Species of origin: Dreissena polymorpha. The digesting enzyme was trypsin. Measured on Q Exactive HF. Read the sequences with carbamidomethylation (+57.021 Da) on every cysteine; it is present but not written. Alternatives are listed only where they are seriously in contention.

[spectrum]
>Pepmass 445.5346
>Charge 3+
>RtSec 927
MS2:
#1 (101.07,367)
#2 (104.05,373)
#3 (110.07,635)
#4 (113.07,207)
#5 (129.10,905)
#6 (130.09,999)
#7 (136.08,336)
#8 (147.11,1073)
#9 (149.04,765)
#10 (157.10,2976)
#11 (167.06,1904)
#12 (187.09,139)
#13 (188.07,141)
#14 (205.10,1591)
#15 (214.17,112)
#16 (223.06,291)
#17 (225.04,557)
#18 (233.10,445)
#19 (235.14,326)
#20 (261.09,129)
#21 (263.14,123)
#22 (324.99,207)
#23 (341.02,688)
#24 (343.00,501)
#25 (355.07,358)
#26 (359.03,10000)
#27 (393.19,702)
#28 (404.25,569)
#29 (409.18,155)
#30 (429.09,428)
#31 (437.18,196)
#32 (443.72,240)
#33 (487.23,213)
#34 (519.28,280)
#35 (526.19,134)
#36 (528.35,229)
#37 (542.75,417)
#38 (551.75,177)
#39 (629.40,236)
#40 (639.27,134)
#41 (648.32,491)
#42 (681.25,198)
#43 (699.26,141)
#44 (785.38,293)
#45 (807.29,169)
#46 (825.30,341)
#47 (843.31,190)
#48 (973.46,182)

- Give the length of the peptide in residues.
  The peptide is 12 residues long.

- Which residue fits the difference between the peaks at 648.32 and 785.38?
  The peaks are 137.06 apart, matching histidine (H) with residue mass 137.06.

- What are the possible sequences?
  TMESTHEDSGIK
Reliability: 0.99
Close rivals: none

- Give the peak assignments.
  [(205.10, "a2+"), (147.11, "y1+"), (130.09, "y1-NH3+"), (129.10, "y1-H2O+"), (393.19, "y7++"), (110.07, "imm. H"), (404.25, "y4+"), (648.32, "y6+"), (233.10, "b2+"), (542.75, "y10-H2O++"), (104.05, "imm. M"), (785.38, "y7+"), (519.28, "y5+"), (443.72, "y8++"), (487.23, "y9++"), (973.46, "y9+"), (551.75, "y10++")]

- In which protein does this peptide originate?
  NTR domain-containing protein (DPMN_187031, A0A9D4DN93), residues 846 to 857.